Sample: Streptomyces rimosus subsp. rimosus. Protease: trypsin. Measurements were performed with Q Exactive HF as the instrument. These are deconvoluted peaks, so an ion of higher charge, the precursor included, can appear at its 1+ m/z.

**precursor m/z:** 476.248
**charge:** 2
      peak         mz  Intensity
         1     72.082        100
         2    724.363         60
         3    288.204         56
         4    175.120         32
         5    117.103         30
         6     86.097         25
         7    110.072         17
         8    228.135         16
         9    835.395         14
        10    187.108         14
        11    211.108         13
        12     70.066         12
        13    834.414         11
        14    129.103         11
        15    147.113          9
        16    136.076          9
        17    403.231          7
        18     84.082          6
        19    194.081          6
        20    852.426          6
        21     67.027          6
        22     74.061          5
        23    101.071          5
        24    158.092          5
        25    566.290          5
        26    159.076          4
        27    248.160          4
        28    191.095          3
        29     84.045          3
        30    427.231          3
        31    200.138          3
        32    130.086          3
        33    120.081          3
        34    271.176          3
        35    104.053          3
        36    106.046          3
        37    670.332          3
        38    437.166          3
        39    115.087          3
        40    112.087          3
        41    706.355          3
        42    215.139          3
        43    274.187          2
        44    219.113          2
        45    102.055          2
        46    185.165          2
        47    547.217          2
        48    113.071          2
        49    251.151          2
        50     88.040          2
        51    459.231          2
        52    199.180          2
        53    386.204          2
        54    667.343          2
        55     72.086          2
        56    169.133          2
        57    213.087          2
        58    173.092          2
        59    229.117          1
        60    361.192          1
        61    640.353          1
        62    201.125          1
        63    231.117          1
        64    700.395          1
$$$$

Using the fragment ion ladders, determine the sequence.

The precursor is at m/z 476.248, its charge is 2+, and its neutral mass is 950.481 Da.

y-ion series, C-terminus onward, starting at 19.018 (water plus a proton):
y1 175.120: +156.102 = R
y2 288.204: +113.084 = L/I
y3 403.231: +115.027 = D
y4 566.290: +163.059 = Y
y5 667.343: +101.053 = T
y6 724.363: +57.020 = G
y7 852.426: +128.063 = Q
Intact peptide (MH+) less the final y ion: 99.06 = V

Here is the b series, read from the N-terminus and starting from a proton (1.007):
b2 228.135: +227.128 = maybe A + R, or L/I + N, or Q + V; order not shown
b4 386.204: +158.069 = maybe A + S, or G + T; order not shown

The spectrum is assigned to VQGTYDLR, calculated mass 950.482 Da. Note that the steps do not separate L from I.

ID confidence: secure
Assignments: 72.082 [Imm-V] | 724.363 [y6] | 288.204 [y2] | 175.120 [y1] | 86.097 [Imm-L/I] | 228.135 [b2] | 835.395 [y7-NH3] | 211.108 [b2-NH3] | 834.414 [y7-H2O] | 136.076 [Imm-Y] | 403.231 [y3] | 852.426 [y7] | 74.061 [Imm-T] | 101.071 [Imm-Q] | 158.092 [y1-NH3] | 566.290 [y4] | 159.076 [int(GT)] | 84.045 [Imm-Q-NH3] | 200.138 [a2] | 271.176 [y2-NH3] | 437.166 [int(GTYD)] | 112.087 [Imm-R-NH3] | 706.355 [y6-H2O] | 88.040 [Imm-D] | 386.204 [b4] | 667.343 [y5] | 229.117 [int(DL)] | 201.125 [int(DL-CO)]